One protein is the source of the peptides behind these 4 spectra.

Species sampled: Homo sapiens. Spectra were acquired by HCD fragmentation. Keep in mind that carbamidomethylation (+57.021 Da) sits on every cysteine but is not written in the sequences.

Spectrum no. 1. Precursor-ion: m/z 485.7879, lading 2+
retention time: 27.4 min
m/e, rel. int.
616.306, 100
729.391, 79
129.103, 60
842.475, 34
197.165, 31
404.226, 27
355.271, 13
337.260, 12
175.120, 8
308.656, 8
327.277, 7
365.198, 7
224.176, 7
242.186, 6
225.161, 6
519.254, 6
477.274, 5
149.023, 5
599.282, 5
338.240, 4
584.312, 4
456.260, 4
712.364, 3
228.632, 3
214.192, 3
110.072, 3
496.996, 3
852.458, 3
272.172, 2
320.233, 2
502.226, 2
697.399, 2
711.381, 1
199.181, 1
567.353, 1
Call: KILPDTQR - near certain
Fragment assignments: 175.120 (y1), 404.226 (y3), 519.254 (y4), 616.306 (y5), 308.656 (y5 2+), 729.391 (y6), 365.198 (y6 2+), 842.475 (y7), 242.186 (b2), 355.271 (b3), 567.353 (b5), 502.226 (y4-NH3), 599.282 (y5-NH3), 711.381 (y6-H2O), 712.364 (y6-NH3), 224.176 (b2-H2O), 225.161 (b2-NH3), 337.260 (b3-H2O), 214.192 (a2), 327.277 (a3), 477.274 (precursor-NH3 2+)

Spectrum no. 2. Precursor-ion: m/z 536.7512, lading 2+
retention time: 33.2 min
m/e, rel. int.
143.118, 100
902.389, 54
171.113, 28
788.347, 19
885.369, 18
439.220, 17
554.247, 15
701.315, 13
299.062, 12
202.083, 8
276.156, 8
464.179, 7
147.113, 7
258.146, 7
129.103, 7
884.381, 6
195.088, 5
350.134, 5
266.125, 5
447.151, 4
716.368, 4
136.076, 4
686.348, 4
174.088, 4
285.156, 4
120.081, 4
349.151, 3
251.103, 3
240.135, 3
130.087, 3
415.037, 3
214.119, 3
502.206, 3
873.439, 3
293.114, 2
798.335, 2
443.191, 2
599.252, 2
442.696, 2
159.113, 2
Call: AVNSFDYEK - near certain
Fragment assignments: 147.113 (y1), 276.156 (y2), 439.220 (y3), 554.247 (y4), 701.315 (y5), 788.347 (y6), 902.389 (y7), 171.113 (b2), 285.156 (b3), 129.103 (y1-H2O), 130.087 (y1-NH3), 258.146 (y2-H2O), 884.381 (y7-H2O), 885.369 (y7-NH3), 442.696 (y7-H2O 2+), 143.118 (a2), 174.088 (NS-CO internal), 202.083 (NS internal), 214.119 (VN internal), 293.114 (YE internal), 349.151 (NSF internal), 350.134 (SFD internal), 464.179 (NSFD internal), 120.081 (immonium F), 136.076 (immonium Y)

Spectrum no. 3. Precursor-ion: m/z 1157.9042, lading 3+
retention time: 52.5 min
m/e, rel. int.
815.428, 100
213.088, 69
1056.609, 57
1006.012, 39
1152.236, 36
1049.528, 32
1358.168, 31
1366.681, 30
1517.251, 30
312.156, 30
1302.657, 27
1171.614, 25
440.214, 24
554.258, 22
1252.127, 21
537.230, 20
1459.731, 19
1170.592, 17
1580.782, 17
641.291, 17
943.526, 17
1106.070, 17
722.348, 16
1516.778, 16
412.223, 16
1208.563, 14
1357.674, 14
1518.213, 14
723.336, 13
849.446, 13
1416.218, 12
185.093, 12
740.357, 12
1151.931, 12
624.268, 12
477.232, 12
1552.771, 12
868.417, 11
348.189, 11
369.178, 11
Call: PDVGANSVQTYELSPSEHFELDLKPLQENSK - near certain
Fragment assignments: 348.189 (y3), 477.232 (y4), 815.428 (y7), 943.526 (y8), 1056.609 (y9), 849.446 (y14 2+), 1006.012 (y17 2+), 1049.528 (y18 2+), 1106.070 (y19 2+), 1170.592 (y20 2+), 1252.127 (y21 2+), 1302.657 (y22 2+), 1366.681 (y23 2+), 1416.218 (y24 2+), 1459.731 (y25 2+), 1580.782 (y28 2+), 213.088 (b2), 312.156 (b3), 369.178 (b4), 440.214 (b5), 554.258 (b6), 641.291 (b7), 740.357 (b8), 868.417 (b9), 1208.563 (b22 2+), 1357.674 (y23-H2O 2+), 1358.168 (y23-NH3 2+), 537.230 (b6-NH3), 624.268 (b7-NH3), 722.348 (b8-H2O), 723.336 (b8-NH3), 185.093 (a2), 412.223 (a5), 1152.236 (precursor-NH3 3+)

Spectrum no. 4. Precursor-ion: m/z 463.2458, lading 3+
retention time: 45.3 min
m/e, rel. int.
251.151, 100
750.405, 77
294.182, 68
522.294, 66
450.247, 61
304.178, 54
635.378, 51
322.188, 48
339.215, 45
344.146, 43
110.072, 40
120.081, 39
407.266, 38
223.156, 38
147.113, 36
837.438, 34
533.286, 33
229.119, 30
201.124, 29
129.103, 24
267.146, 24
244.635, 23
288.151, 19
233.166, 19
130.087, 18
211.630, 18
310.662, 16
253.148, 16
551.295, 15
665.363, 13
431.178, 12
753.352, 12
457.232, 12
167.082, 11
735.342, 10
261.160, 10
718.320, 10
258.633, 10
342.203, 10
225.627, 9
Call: HLAQTSDLDLFK - near certain
Fragment assignments: 147.113 (y1), 294.182 (y2), 407.266 (y3), 522.294 (y4), 635.378 (y5), 750.405 (y6), 837.438 (y7), 251.151 (b2), 322.188 (b3), 450.247 (b4), 225.627 (b4 2+), 551.295 (b5), 753.352 (b7), 129.103 (y1-H2O), 130.087 (y1-NH3), 304.178 (b3-H2O), 533.286 (b5-H2O), 267.146 (b5-H2O 2+), 310.662 (b6-H2O 2+), 735.342 (b7-H2O), 223.156 (a2), 201.124 (DL-CO internal), 229.119 (DL internal), 233.166 (LF-CO internal), 261.160 (LF internal), 342.203 (LDL internal), 344.146 (DLD internal), 431.178 (SDLD internal), 457.232 (DLDL internal), 110.072 (immonium H), 120.081 (immonium F)

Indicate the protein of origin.
Protocadherin alpha-C2 (PCDHAC2, Q9Y5I4).

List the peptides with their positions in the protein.
PDVGANSVQTYELSPSEHFELDLKPLQENSK (175-205), AVNSFDYEK (533-541), HLAQTSDLDLFK (623-634), KILPDTQR (686-693).

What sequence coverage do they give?
The covered part amounts to 60 of 1007 residues (6%).